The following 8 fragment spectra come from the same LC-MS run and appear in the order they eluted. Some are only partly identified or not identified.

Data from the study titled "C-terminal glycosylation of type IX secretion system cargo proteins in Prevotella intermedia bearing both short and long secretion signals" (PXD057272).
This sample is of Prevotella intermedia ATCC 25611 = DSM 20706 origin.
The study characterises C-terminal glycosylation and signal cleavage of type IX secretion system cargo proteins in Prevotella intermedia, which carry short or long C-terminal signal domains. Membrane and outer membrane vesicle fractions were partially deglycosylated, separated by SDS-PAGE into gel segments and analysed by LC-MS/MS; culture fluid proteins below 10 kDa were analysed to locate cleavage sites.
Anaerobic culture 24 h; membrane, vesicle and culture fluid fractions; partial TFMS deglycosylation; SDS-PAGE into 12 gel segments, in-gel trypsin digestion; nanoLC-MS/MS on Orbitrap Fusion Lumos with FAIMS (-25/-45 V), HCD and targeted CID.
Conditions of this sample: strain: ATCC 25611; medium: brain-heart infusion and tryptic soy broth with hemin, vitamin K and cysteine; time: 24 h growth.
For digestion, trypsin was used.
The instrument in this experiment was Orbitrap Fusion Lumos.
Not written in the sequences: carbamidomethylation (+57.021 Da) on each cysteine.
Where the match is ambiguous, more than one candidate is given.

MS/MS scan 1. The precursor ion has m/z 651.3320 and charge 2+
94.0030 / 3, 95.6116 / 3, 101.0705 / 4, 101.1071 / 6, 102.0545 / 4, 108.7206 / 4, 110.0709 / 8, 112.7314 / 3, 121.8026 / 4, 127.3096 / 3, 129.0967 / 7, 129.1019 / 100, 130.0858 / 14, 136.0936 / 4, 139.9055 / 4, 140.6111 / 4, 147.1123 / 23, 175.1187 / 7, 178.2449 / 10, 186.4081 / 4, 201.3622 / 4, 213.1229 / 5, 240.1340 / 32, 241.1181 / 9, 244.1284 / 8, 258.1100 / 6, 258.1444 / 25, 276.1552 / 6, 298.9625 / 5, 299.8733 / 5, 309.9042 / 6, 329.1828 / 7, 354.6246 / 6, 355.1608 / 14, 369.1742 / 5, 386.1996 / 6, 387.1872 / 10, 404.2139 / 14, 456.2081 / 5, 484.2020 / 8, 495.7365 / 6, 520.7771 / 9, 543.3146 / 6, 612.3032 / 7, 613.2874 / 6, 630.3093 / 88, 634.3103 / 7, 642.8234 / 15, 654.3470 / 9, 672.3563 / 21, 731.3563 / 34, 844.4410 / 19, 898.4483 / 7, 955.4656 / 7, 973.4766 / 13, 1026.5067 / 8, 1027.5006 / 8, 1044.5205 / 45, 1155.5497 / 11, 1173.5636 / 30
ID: KEAELTPEQEK (99%)
Mods: none; Calculated mass: 1300.6511 Da; Bonds covered: 9 of 10; Precursor neutral mass: 1300.649 Da
Fragment matches:
ion	m/z
immonium Q	101.0705
a1	101.1071
immonium E	102.0545
y1-H2O	129.1019
y1-NH3	130.0858
y1	147.1123
b2-H2O	240.1340
b2-NH3	241.1181
internal EQ	258.1100
b2	258.1444
y2	276.1552
b3	329.1828
internal PEQ	355.1608
y3-H2O	386.1996
y3-NH3	387.1872
y3	404.2139
internal TPEQ	456.2081
internal PEQE	484.2020
y5-H2O	612.3032
y5-NH3	613.2874
y5	630.3093
parent-NH3++	642.8234
b6-H2O	654.3470
b6	672.3563
y6	731.3563
y7	844.4410
b8	898.4483
y8-H2O	955.4656
y8	973.4766
b9	1026.5067
y9-NH3	1027.5006
y9	1044.5205
b10	1155.5497
y10	1173.5636

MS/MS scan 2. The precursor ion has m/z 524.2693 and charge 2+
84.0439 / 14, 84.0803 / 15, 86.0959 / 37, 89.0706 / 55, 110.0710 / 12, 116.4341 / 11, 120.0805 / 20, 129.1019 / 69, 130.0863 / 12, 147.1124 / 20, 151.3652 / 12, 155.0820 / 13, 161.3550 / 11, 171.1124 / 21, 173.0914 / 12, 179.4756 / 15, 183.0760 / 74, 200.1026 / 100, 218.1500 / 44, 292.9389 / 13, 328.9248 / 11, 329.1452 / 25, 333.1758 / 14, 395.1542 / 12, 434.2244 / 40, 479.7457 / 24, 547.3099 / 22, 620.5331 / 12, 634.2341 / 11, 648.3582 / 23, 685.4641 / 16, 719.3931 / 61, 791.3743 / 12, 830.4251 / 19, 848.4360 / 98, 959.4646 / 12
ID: AQEATITDAK (99%)
Mods: none; Calculated mass: 1046.5244 Da; Bonds covered: 8 of 9; Precursor neutral mass: 1046.524 Da
Fragment matches:
ion	m/z
immonium E-H2O	84.0439
immonium K-NH3	84.0803
immonium L/I	86.0959
y1-H2O	129.1019
y1-NH3	130.0863
y1	147.1124
internal AT-H2O	155.0820
internal AT	173.0914
b2-NH3	183.0760
b2	200.1026
y2	218.1500
b3	329.1452
y3	333.1758
y4	434.2244
y9-H2O++	479.7457
y5	547.3099
y6	648.3582
y7	719.3931
y8-H2O	830.4251
y8	848.4360
y9-NH3	959.4646

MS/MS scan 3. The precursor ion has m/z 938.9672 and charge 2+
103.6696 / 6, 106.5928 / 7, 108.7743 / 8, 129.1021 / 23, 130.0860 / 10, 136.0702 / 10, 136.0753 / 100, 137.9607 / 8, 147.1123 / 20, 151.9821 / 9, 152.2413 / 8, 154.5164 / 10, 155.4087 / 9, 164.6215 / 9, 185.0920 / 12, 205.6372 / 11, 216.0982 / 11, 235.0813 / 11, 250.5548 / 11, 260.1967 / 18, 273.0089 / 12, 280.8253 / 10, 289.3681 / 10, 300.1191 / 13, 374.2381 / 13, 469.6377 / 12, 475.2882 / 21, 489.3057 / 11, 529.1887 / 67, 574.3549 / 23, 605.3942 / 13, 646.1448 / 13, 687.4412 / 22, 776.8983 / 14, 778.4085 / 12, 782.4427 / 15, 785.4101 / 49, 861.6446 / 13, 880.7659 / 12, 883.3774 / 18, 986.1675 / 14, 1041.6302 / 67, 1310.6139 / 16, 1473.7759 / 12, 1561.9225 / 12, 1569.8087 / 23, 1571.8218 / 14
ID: SGYPSDNN(deam)PEKIVTNIK (55%); alternatively SGYPSDN(deam)NPEKIVTNIK (35%)
From protein: Uncharacterized protein (CTM46_04625, A0A2D3LJS8); Precursor neutral mass: 1875.920 Da
Fragment matches, assuming the first:
ion	m/z
y1-H2O	129.1021
y1-NH3	130.0860
immonium Y	136.0753
y1	147.1123
internal PS	185.0920
internal TN	216.0982
y2	260.1967
internal PSD	300.1191
y3	374.2381
y4	475.2882
internal PSDNN(deam)	529.1887
y5	574.3549
y6	687.4412
y14-NH3++	776.8983
y14++	785.4101
y9	1041.6302
y14	1569.8087

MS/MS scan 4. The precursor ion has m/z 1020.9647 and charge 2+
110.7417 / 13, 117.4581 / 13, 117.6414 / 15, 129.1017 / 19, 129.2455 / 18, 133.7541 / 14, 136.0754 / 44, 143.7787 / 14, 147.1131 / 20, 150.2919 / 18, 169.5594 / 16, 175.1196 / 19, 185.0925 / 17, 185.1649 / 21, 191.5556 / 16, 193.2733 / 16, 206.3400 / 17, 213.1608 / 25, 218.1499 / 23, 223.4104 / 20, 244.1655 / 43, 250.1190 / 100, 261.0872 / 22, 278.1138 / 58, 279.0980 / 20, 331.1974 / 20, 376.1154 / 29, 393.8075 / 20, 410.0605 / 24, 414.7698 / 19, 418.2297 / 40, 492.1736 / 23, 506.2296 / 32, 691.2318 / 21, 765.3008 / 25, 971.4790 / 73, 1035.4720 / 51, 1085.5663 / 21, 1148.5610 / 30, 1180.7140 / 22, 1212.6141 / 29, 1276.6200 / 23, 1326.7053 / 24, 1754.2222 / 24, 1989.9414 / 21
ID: NYDGSDIQLNE(me)NM(ox)VSSPK (35%); alternatively none of these (65%)
Precursor neutral mass: 2039.915 Da
Fragment matches:
ion	m/z
y1-H2O	129.1017
immonium Y	136.0754
y1	147.1131
internal SP	185.0925
y2	244.1655
a2	250.1190
b2-NH3	261.0872
b2	278.1138
internal YD	279.0980
y3	331.1974
b3-NH3	376.1154
y4	418.2297
b7	765.3008
y9-CH4SO	971.4790
y9	1035.4720
y10	1148.5610
y11-CH4SO	1212.6141
y11	1276.6200

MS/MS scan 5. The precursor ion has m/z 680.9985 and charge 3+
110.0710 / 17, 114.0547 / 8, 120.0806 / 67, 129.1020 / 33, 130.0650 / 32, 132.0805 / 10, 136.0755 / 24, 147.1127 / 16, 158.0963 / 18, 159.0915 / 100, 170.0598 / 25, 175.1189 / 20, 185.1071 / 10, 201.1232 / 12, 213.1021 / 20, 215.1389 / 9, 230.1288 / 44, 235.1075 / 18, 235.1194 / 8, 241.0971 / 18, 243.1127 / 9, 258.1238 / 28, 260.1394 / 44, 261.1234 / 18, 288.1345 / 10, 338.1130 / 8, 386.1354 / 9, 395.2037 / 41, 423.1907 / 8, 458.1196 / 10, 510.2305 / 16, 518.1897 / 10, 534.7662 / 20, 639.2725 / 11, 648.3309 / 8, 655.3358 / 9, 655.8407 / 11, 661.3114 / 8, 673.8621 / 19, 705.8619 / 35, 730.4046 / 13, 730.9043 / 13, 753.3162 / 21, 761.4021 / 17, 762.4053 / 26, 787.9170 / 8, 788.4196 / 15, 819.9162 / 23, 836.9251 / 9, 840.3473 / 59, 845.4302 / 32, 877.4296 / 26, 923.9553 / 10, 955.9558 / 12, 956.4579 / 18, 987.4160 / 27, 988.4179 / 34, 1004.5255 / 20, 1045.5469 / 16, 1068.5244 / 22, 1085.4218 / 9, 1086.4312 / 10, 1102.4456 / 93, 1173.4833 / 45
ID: (+26)-NFDDLTQIPRPTGHM(ox)EK (65%); alternatively none of these (35%)
Precursor neutral mass: 2039.974 Da
Fragment matches:
ion	m/z
immonium H	110.0710
immonium F	120.0806
y1-H2O	129.1020
y1	147.1127
a2	260.1394
b2	288.1345
b3-NH3	386.1354
y3	423.1907
b4	518.1897
y9++	534.7662
y11++	655.3358
y11++ isotope	655.8407
y12-CH4SO++	673.8621
y12++	705.8619
y13-CH4SO++	730.4046
y13-CH4SO++ isotope	730.9043
y13++	762.4053
y14-CH4SO++	787.9170
y14-CH4SO++ isotope	788.4196
y14++	819.9162
y15-CH4SO++	845.4302
y15++	877.4296
y9-CH4SO	1004.5255
y9	1068.5244

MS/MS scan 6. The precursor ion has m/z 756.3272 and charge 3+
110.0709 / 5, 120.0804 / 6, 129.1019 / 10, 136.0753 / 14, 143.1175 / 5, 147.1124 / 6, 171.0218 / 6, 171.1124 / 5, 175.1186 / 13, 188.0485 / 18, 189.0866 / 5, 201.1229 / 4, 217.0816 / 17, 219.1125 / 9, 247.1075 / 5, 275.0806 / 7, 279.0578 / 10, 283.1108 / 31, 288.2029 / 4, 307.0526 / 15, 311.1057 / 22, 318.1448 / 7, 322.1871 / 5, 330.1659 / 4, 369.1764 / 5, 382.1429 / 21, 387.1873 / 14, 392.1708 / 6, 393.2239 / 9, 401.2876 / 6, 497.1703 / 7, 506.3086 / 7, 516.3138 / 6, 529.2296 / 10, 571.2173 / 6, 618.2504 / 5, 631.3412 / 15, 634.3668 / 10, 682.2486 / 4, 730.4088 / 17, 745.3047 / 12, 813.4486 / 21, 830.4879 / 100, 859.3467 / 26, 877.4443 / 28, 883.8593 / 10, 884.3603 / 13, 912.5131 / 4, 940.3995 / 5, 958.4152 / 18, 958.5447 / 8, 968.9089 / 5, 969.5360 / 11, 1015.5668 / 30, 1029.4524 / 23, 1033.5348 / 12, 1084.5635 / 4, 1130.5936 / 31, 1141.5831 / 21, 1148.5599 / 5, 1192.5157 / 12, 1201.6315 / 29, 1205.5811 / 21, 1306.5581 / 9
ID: TDLGIGGCWNYAVNSEHCGR via the M+1 peak (90%)
Mods: only the fixed ones; Calculated mass: 2264.9691 Da; Bonds covered: 13 of 19; Precursor neutral mass: 2265.960 Da (M+1 peak)
Fragment matches:
ion	m/z
immonium H	110.0709
immonium Y	136.0753
y1	175.1186
a2	189.0866
b2	217.0816
internal GGC	275.0806
b3	330.1659
b4-H2O	369.1764
b4	387.1873
y3	392.1708
y4	529.2296
y6	745.3047
y7	859.3467
y15++	883.8593
y15++ isotope	884.3603
y16++	940.3995
y8	958.4152
y17++	968.9089
y9	1029.4524
y10	1192.5157
y11	1306.5581

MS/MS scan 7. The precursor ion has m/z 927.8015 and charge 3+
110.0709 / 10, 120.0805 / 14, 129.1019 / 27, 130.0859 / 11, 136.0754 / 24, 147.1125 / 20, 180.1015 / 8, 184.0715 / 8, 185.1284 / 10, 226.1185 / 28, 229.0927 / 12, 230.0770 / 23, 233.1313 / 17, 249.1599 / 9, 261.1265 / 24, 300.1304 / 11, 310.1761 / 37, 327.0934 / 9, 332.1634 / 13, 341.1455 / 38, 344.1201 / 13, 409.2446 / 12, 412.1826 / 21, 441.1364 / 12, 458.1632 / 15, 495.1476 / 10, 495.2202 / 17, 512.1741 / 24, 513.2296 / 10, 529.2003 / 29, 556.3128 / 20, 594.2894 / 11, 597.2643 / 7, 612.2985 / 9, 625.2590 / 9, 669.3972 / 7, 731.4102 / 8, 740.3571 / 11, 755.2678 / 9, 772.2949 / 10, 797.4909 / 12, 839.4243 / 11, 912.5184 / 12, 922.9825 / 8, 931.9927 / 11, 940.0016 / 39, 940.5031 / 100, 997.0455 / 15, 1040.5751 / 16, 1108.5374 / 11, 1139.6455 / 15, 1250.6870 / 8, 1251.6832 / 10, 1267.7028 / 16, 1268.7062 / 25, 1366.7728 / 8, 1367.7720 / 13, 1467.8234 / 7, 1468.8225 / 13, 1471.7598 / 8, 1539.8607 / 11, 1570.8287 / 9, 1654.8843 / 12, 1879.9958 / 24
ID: NDNNALM(ox)IPQDATVQVQDKIFVYK via the M+1 peak (80%); alternatively NDNNALM(ox)IPQ(deam)DATVQVQDKIFVYK (5%); alternatively none of these (15%)
Precursor neutral mass: 2780.383 Da (M+1 peak)
Fragment matches, assuming the first:
ion	m/z
immonium F	120.0805
y1-H2O	129.1019
y1-NH3	130.0859
immonium Y	136.0754
y1	147.1125
internal AL	185.1284
internal PQ	226.1185
internal NN	229.0927
b2	230.0770
internal LM(ox)-CO	233.1313
internal LM(ox)	261.1265
internal NNA	300.1304
y2	310.1761
b3-NH3	327.0934
internal ALM(ox)	332.1634
internal PQD	341.1455
b3	344.1201
y3	409.2446
internal PQDA	412.1826
b4-NH3	441.1364
b4	458.1632
b5-NH3	512.1741
internal PQDAT	513.2296
b5	529.2003
y4	556.3128
internal PQDATV	612.2985
b6-NH3	625.2590
y5	669.3972
b7-NH3	772.2949
y6	797.4909
y7	912.5184
y16++	940.0016
y16++ isotope	940.5031
y8	1040.5751
y9	1139.6455
y10-NH3	1250.6870
y10-NH3 isotope	1251.6832
y10	1267.7028
y10 isotope	1268.7062
y11	1366.7728
y11 isotope	1367.7720
y12	1467.8234
y12 isotope	1468.8225

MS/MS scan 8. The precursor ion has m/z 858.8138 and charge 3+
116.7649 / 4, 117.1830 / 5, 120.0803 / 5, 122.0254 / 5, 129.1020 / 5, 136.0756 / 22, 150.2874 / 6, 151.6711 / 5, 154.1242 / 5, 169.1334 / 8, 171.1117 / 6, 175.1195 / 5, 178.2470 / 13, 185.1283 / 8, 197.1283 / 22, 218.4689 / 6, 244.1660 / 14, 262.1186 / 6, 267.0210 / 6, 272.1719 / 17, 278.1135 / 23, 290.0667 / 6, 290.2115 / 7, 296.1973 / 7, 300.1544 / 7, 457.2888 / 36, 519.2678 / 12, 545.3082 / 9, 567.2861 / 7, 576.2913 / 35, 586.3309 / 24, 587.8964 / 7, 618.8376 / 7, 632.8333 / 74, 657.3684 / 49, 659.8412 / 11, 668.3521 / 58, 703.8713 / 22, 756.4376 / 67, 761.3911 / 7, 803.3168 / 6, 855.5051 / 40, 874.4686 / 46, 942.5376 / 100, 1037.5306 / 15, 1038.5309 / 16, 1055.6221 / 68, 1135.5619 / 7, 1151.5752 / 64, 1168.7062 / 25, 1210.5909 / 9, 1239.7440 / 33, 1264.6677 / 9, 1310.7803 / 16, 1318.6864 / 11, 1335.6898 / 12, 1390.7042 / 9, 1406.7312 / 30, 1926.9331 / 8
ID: (+26)-KYNIDTIYNLAALLSVVAEGKPR (55%); alternatively none of these (45%)
Precursor neutral mass: 2573.420 Da
Fragment matches:
ion	m/z
immonium Y	136.0756
internal VA	171.1117
y1	175.1195
internal LA	185.1283
y2	272.1719
internal YN	278.1135
internal VAE	300.1544
y4	457.2888
b8++	519.2678
b4	545.3082
b9-H2O++	567.2861
b9++	576.2913
y5	586.3309
b10++	632.8333
y6	657.3684
b11-NH3++	659.8412
b11++	668.3521
b12++	703.8713
y7	756.4376
b6	761.3911
y8	855.5051
b7	874.4686
y9	942.5376
b8	1037.5306
b8 isotope	1038.5309
y10	1055.6221
b9	1151.5752
y11	1168.7062
y12	1239.7440
b10	1264.6677
y13	1310.7803
b11	1335.6898
b12	1406.7312